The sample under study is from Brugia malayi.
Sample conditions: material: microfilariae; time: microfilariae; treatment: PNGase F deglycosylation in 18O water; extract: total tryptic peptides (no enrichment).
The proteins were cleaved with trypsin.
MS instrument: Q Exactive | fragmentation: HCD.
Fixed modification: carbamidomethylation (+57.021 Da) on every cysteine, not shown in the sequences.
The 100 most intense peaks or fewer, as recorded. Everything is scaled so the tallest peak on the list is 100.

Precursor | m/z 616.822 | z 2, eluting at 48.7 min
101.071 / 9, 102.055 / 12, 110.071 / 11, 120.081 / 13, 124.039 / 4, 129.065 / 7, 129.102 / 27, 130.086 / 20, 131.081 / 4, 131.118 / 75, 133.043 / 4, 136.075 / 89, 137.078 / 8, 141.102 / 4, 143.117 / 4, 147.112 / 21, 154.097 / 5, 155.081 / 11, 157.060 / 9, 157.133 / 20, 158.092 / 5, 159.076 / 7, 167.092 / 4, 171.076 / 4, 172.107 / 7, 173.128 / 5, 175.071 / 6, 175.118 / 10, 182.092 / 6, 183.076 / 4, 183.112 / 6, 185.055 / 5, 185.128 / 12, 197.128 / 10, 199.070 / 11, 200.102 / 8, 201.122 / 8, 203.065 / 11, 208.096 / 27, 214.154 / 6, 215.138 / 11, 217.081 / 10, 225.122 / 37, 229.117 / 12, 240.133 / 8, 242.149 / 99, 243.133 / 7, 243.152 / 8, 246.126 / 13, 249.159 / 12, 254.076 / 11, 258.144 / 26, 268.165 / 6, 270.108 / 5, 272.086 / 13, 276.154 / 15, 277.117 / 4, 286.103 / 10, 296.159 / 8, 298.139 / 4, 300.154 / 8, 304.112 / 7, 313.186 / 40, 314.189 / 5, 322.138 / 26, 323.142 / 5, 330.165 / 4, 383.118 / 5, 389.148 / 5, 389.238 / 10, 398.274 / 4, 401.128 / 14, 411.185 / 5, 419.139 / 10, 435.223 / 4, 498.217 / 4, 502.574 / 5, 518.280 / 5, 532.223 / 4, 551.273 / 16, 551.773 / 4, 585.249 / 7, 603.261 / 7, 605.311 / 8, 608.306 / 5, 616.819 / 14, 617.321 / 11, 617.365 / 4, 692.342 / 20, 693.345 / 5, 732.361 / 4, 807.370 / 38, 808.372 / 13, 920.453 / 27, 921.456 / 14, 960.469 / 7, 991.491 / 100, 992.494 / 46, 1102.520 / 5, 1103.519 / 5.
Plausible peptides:
1. LQAIDSSEIEK | 99%
Calculated mass: 1231.6296 Da | Backbone bonds with an ion: 9 of 10 | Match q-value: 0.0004 | Protein match: FACT complex subunit SSRP1 (Bm2524, A0A0K0J6D4) | Residues: 39-49 | Organism: Brugia malayi | Observed mass: 1231.629 Da
Assignments: 101.071 = Q immonium, 102.055 = E immonium, 129.102 = y1-H2O, 130.086 = y1-NH3, 147.112 = y1, 214.154 = a2, 225.122 = b2-NH3, 242.149 = b2, 243.152 = b2 isotope, 258.144 = y2-H2O, 276.154 = y2, 286.103 = int(SSE-H2O), 296.159 = b3-NH3, 300.154 = int(AID), 304.112 = int(SSE), 313.186 = b3, 314.189 = b3 isotope, 330.165 = int(SEI), 389.238 = y3, 419.139 = int(DSSE), 518.280 = y4, 551.273 = y10-H2O++, 551.773 = y10-H2O++ isotope, 605.311 = y5, 608.306 = p-NH3++, 616.819 = p++, 617.321 = p++ isotope, 692.342 = y6, 693.345 = y6 isotope, 807.370 = y7, 808.372 = y7 isotope, 920.453 = y8, 921.456 = y8 isotope, 991.491 = y9, 992.494 = y9 isotope, 1102.520 = y10-NH3, 1103.519 = y10-NH3 isotope